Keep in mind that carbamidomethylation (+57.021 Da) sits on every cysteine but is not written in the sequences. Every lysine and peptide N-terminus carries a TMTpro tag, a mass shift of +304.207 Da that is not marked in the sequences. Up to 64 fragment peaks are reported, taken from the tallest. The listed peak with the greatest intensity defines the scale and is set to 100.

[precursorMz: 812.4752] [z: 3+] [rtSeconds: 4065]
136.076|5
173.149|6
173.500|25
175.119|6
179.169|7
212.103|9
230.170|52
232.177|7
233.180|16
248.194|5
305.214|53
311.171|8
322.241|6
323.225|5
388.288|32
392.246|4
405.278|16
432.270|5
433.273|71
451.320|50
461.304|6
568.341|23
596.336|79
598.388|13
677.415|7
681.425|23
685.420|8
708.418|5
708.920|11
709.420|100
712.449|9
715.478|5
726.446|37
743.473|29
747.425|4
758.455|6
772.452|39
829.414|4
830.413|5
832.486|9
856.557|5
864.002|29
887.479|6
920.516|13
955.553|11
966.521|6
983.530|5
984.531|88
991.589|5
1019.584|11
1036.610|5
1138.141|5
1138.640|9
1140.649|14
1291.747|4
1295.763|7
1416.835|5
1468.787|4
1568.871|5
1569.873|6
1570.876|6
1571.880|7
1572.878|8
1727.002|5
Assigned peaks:
| m/z | ion |
|---|---|
| 451.320 | y1 |
| 598.388 | y2 |
| 685.420 | y3 |
| 772.452 | y4 |
| 887.479 | y5 |
| 984.531 | y6 |
| 1416.835 | y7 |
| 708.920 | y7^2 |
| 758.455 | y8^2 |
| 1727.002 | y10 |
| 864.002 | y10^2 |
| 433.273 | b1 |
| 596.336 | b2 |
| 709.420 | b3 |
| 920.516 | b5 |
| 1019.584 | b6 |
| 726.446 | b7^2 |
| 832.486 | b9^2 |
| 966.521 | y6-18 |
| 405.278 | a1 |
| 568.341 | a2 |
| 681.425 | a3 |
| 991.589 | a6 |
| 212.103 | PN internal |
| 311.171 | PNV internal |
| 743.473 | PNVK internal |
| 955.553 | PNVKPD internal |
| 136.076 | Imm-Y |
| 305.214 | intact tag |
Leading candidate: QYLPNVKPDSSFK
Certainty: near certain
Molecular formula: C94[13C]21H182N20[15N]6O30; Theoretical neutral mass: 2434.4042 Da; Backbone bonds with an ion: 11 of 12; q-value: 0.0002; Species: Rattus norvegicus; Measured neutral mass: 2434.404 Da

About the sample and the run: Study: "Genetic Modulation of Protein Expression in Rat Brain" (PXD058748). The analysed material came from Rattus norvegicus. Recorded for this sample: material: whole brain. Proteolysis: trypsin. Instrument used: Orbitrap Fusion. Fragmentation used: HCD.